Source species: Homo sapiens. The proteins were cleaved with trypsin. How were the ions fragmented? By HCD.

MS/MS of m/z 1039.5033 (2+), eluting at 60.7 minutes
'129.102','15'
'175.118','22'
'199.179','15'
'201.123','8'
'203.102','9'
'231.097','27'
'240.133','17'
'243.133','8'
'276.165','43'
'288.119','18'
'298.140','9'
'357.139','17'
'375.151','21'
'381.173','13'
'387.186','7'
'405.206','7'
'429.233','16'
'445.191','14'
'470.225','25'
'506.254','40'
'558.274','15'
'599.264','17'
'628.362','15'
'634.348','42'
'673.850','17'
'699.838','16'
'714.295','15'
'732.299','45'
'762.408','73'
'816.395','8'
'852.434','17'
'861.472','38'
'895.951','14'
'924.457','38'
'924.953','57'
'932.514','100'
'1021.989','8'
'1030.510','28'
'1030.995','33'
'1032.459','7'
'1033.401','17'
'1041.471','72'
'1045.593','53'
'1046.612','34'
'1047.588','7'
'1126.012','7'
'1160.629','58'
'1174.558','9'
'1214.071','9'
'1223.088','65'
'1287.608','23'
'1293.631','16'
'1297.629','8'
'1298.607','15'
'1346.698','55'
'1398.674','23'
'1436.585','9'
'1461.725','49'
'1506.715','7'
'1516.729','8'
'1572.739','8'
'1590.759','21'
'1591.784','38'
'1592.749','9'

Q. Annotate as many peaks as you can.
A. {"y8": 932.514, "y6": 762.408, "y10": 1160.629, "y16++ 13C": 924.953, "y11": 1346.698, "y9": 1045.593, "y12": 1461.725, "b7": 732.299, "y2": 276.165, "y5": 634.348, "y4": 506.254, "y16++": 924.457, "y7": 861.472, "p-NH3++": 1030.995, "p-H2O++": 1030.510, "b2": 231.097, "b5-H2O": 470.225, "y1": 175.118, "b4": 375.151, "y13": 1590.759, "b3": 288.119, "b6-H2O": 599.264, "y11++": 673.850, "b4-H2O": 357.139, "y14++": 852.434, "b9": 1033.401, "b7-H2O": 714.295, "int(SLED)": 445.191, "y15++": 895.951, "a2": 203.102, "int(LE)": 243.133, "b14": 1572.739, "int(SL)": 201.123, "y3": 405.206, "int(EGSL)": 387.186}

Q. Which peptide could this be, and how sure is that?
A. {"TEGSLEDWDIAVQKTETR": 0.99}

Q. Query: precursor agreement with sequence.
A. -2.1 ppm, based on a calculated m/z of 1039.5055.

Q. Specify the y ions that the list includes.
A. y1, y2, y3, y4, y5, y6, y7, y8, y9, y10, y11, y12, y13, y14, y15 and y16.

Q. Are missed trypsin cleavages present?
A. The missed-cleavage count is 1, with no cut after K14.